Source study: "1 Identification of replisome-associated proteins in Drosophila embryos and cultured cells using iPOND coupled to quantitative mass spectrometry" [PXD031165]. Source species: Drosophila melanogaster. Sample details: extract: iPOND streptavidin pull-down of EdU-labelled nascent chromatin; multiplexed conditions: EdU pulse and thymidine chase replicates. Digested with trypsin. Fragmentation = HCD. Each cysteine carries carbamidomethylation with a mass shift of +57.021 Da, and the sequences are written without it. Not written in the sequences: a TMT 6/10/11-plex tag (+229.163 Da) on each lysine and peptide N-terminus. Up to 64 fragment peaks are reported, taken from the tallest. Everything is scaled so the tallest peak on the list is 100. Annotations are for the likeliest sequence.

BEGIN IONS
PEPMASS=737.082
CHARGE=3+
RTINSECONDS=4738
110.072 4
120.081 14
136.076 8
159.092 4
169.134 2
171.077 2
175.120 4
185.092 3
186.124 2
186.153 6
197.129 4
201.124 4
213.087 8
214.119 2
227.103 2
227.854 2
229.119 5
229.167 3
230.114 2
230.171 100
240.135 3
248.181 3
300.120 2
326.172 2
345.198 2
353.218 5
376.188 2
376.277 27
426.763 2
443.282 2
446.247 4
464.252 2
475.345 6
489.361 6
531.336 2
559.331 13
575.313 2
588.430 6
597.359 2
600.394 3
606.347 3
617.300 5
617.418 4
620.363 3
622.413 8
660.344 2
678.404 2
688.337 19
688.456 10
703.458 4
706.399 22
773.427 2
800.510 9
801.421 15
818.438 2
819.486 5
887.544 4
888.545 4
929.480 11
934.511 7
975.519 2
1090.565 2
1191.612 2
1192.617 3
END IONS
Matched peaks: {"376.277": "y1", "475.345": "y2", "588.430": "y3", "703.458": "y4", "800.510": "y5", "887.544": "y6", "345.198": "b1", "446.247": "b2", "559.331": "b3", "706.399": "b4", "819.486": "b5", "934.511": "b6", "1090.565": "b8-H2O", "1191.612": "b9-H2O", "531.336": "a3", "678.404": "a4", "300.120": "internal SPD", "326.172": "internal PDL", "376.188": "internal FID", "120.081": "immonium F", "230.171": "whole tag", "888.545": "y6 isotope", "1192.617": "b9-H2O isotope"}
Rank 1: DTIFIDSSTISPDLVK [0.99]
Chemical formula: C94[13C]8H167N19[15N]2O32
Explained intensity: 57%
Cleavages seen: 12 of 15
From protein: 3-hydroxyisobutyrate dehydrogenase, mitochondrial (Hibadh, Q9V8M5)
Precursor neutral mass: 2208.224 Da
Order not fixed by the main ion series: S7-I10